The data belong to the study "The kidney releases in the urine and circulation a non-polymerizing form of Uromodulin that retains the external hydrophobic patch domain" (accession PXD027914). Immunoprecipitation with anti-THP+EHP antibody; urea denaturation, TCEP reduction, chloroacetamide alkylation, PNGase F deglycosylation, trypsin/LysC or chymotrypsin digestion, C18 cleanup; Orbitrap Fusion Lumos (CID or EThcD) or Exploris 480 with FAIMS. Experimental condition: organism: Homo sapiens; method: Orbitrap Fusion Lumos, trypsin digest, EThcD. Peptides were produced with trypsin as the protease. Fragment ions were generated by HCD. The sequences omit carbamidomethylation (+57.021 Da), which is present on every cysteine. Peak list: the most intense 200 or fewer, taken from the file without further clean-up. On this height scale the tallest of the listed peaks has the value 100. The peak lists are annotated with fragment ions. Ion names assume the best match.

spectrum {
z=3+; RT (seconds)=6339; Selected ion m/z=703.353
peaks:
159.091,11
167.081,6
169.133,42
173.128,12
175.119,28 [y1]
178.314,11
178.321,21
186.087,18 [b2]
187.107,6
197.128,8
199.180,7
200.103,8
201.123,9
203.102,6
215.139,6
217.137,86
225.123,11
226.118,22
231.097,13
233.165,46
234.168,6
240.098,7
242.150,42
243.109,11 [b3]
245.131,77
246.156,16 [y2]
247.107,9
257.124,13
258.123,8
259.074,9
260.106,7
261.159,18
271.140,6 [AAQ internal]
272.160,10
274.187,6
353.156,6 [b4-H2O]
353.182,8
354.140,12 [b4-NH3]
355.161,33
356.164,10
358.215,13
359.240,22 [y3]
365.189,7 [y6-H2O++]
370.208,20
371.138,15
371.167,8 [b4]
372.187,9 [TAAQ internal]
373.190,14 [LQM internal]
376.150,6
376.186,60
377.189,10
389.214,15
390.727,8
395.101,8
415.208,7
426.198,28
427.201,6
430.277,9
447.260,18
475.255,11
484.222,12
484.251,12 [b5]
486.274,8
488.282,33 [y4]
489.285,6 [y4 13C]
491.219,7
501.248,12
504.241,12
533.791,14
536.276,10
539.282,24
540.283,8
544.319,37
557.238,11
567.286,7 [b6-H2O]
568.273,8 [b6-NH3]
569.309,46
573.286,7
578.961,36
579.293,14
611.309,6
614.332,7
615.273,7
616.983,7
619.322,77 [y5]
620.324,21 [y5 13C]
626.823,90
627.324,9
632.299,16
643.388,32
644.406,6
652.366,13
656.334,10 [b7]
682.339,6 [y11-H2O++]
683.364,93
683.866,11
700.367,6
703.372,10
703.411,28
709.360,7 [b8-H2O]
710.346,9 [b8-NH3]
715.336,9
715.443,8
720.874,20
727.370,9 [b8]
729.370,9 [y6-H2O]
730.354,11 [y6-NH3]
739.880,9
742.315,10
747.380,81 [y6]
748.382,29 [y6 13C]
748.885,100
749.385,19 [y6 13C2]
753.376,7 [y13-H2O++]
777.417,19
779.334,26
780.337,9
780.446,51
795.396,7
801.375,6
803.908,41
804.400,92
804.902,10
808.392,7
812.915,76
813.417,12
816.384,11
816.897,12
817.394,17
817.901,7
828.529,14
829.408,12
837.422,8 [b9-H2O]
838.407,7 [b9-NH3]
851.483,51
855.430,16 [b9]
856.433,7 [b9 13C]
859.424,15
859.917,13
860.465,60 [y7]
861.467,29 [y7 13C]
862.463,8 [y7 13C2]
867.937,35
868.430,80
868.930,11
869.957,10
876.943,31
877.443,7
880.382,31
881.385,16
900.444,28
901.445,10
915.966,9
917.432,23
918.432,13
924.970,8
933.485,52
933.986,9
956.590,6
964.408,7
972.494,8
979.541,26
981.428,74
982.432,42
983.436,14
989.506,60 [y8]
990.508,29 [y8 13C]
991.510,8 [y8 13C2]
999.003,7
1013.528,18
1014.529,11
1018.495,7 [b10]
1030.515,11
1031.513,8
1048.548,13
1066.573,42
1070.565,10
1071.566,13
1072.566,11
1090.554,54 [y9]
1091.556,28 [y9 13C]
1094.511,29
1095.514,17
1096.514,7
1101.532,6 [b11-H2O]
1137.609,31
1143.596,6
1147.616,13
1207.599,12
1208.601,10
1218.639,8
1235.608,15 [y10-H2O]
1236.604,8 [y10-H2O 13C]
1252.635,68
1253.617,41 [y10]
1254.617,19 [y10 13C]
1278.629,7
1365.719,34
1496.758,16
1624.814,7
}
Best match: ANGQITAAQYTELQMELAR - firm, 99%
Molecular formula: C89H146N26O31S; Theoretical neutral mass: 2107.0368 Da; Matched intensity: 23%; Bond coverage: 16 of 18; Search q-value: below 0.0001; Precursor neutral mass: 2107.037 Da
Another precursor seems to contribute: LMLQQMIDASQAHVNGVVR (3+, m/z 704.04): 245.131 -> b2, 274.187 -> y2, 358.215 -> b3, 430.277 -> y4, 486.274 -> b4, 544.319 -> y5, 614.332 -> b5, 643.388 -> y6, 780.446 -> y7, 851.483 -> y8, 979.541 -> y9, 1066.573 -> y10, 1137.609 -> y11, 1252.635 -> y12, 1365.719 -> y13, 1496.758 -> y14, 1624.814 -> y15